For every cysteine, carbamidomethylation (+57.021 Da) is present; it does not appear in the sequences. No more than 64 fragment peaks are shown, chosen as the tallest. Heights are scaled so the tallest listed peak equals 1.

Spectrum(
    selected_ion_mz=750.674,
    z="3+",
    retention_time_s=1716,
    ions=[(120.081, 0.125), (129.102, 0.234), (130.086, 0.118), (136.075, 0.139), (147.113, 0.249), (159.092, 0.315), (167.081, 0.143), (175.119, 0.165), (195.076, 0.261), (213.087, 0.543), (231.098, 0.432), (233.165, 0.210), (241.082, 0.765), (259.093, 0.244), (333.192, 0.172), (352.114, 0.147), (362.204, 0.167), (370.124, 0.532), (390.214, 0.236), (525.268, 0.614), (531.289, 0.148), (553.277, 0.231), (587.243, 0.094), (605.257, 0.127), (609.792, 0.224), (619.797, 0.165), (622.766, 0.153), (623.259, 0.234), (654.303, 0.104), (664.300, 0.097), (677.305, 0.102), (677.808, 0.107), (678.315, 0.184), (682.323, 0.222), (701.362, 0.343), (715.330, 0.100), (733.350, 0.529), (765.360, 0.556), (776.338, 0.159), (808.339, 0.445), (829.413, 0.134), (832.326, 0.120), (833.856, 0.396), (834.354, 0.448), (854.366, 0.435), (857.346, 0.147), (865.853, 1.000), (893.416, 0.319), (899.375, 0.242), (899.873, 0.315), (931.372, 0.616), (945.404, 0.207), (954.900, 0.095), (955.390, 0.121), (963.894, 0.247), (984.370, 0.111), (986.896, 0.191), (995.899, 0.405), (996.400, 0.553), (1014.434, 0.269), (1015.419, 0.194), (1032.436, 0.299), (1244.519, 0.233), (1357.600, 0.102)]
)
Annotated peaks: 120.08 (immonium F) | 175.12 (y1+) | 233.17 (a2+) | 531.29 (y4+) | 609.79 (y10++) | 622.77 (b11++) | 678.32 (y5+) | 701.36 (y6-CH4SO+) | 765.36 (y6+) | 829.41 (y7-CH4SO+) | 832.33 (b7+) | 893.42 (y7+) | 945.40 (b8+) | 1014.43 (b9-H2O+) | 1032.44 (b9+) | 1244.52 (b11+) | 1357.60 (b12+)
Best hit: IFCCHGGLSPDLQSM[Oxidation]EQVR 99%
Theoretical neutral mass: 2249.0027 Da
Explained intensity: 22%
Bonds covered: 9 of 18
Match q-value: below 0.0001
From protein: Serine/threonine-protein phosphatase (ppp1cab, A0A8D3B3U2)
Position in protein: 178-196
Organism: Scophthalmus maximus
Order taken from the database: I1-G7, P10-D11, E16-V18

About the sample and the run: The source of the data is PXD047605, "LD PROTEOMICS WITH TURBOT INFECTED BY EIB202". The sample was prepared from Scophthalmus maximus. Experimental condition: material: liver lipid droplets; time: 48 hours post-injection; treatment: PBS injection (control). Proteolytic enzyme: trypsin. Precursors were fragmented using HCD; instrument: Q Exactive HF.